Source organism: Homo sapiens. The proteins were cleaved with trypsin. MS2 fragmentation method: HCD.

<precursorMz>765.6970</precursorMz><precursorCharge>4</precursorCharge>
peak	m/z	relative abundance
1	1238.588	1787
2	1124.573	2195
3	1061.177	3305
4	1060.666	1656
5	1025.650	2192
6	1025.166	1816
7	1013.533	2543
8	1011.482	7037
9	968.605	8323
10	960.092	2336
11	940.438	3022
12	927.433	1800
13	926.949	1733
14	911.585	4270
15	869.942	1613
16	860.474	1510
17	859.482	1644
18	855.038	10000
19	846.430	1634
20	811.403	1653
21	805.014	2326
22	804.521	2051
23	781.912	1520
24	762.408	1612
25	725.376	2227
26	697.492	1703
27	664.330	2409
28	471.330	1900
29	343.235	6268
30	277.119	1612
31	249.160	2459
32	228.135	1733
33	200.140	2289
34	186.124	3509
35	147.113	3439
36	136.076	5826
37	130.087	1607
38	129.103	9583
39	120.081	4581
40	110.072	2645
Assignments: y1 +K (147.11) | y3 +PV (343.24) | y4 +K (471.33) | y6 +IL (697.49) | y14^2 (804.52) | y15^2 +T (855.04) | y16^2 +I (911.59) | y17^2 +N (968.61) | y19^2 +AI (1060.67) | b2 +GK (186.12) | b6 (664.33) | b7 +F (811.40) | b8 +E (940.44) | b9 +A (1011.48) | b10 +I (1124.57) | y1-H2O (129.10) | y1-NH3 (130.09) | y17-NH3^2 (960.09) | internal-IN-CO (200.14) | internal-IN (228.14) | internal-FE (277.12) | immonium F (120.08) | immonium Y (136.08)
Plausible peptides:
1. GKYSEVFEAINITNNEKVVVKILKPVK	99%
Mass error: +5.2 ppm
Bonds covered: 13 of 26